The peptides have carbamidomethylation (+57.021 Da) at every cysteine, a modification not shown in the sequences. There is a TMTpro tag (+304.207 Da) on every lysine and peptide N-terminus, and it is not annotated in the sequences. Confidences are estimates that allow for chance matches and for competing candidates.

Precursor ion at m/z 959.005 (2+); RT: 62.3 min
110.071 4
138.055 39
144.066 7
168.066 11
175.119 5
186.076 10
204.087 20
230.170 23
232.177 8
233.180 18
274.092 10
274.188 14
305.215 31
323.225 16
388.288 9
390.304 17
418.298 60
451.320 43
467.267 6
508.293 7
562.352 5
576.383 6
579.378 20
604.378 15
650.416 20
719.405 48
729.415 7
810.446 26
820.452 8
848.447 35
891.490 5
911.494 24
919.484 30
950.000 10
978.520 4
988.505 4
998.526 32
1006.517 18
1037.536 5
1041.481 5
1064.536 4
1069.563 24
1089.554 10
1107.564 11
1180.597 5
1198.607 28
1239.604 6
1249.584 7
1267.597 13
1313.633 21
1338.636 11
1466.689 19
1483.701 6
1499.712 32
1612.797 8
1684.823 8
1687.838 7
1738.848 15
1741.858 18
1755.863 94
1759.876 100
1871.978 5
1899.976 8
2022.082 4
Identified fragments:
b1	418.30
b3	719.41
y1	451.32
b4	848.45
y6	998.53
y10	1499.71
intact tag	305.22
b5	919.48
y8	1198.61
y4	810.45
y7	1069.56
y5	911.49
y9	1313.63
y2	579.38
y3	650.42
b10	1466.69
b6	1006.52
a1	390.30
b2	604.38
b8	1267.60
b7	1107.56
b9	1338.64
p-H2O^2	950.00
b7-H2O	1089.55
a4	820.45
b8-H2O	1249.58
a2	576.38
a8	1239.60
y2-NH3	562.35
a5	891.49
y8-H2O	1180.60
a6	978.52
b6-H2O	988.51
Candidate: LWDEASTCAQK (confident)
PTMs: only the fixed ones | Source protein: Cell division cycle 23 (Cdc23, A0A8I6AB31) | Taxon: Rattus norvegicus | Observed mass: 1915.995 Da | Order not shown by the fragments: none

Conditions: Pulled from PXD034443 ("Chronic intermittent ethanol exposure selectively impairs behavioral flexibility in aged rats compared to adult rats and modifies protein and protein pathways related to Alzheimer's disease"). The sample was taken from Rattus norvegicus. Recorded for this sample: material: hippocampus; time: aged (70 weeks old at start); tmt mix: ethanol gavage and water gavage rats; fraction: 4. The protein sample was treated with trypsin for digestion. The instrument was Q Exactive HF.